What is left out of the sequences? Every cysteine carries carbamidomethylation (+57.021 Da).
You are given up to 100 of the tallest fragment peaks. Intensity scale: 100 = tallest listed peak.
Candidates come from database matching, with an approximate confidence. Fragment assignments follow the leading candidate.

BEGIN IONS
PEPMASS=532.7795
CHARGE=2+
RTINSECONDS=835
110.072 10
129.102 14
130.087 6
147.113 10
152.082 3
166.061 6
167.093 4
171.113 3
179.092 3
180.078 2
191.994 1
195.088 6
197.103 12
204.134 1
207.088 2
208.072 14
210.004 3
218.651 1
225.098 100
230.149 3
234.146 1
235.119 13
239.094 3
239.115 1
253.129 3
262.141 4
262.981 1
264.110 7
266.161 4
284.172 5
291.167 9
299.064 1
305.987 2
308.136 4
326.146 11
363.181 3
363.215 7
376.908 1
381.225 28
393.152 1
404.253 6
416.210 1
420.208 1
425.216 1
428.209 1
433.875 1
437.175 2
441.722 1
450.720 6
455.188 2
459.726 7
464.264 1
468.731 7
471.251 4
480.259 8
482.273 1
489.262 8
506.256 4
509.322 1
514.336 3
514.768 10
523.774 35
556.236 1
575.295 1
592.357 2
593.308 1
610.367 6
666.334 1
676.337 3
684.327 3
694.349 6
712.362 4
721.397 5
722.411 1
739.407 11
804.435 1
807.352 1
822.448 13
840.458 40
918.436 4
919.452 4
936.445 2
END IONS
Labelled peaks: 225.098 is b2+; 840.458 is y7+; 523.774 is prec-H2O++; 381.225 is y3+; 129.102 is y1-H2O+; 822.448 is y7-H2O+; 235.119 is internal PH; 197.103 is a2+; 739.407 is y6+; 326.146 is b3+; 110.072 is imm H; 147.113 is y1+; 489.262 is y8++; 480.259 is y8-H2O++; 459.726 is b8++; 363.215 is y3-H2O+; 610.367 is y5+; 450.720 is b8-H2O++; 130.087 is y1-NH3+; 284.172 is y2+; 721.397 is y6-H2O+; 308.136 is b3-H2O+; 918.436 is b8+; 266.161 is y2-H2O+; 684.327 is b6+; 230.149 is internal TK; 455.188 is b4+; 207.088 is b2-H2O+; 437.175 is b4-H2O+; 592.357 is y5-H2O+; 239.115 is internal HT; 509.322 is y4+; 556.236 is b5+; 464.264 is internal TKPH
Top hit: SHTETKPHK
Conf.: high, 99%
Other contenders: n/a
Modified residues: none; Molecular formula: C45H73N15O15; Calculated mass: 1063.5411 Da; Precursor mass error: +3.2 ppm; Bond coverage: 8 of 8; From protein: Zinc finger protein 384 (ZNF384, Q8TF68); Protein positions: 249-257; Residues the ladder does not order: none

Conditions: Derived from Homo sapiens. Sample conditions: material: cell line; strain: SNU119. Peptides were produced with trypsin as the protease. The fragmentation method was HCD.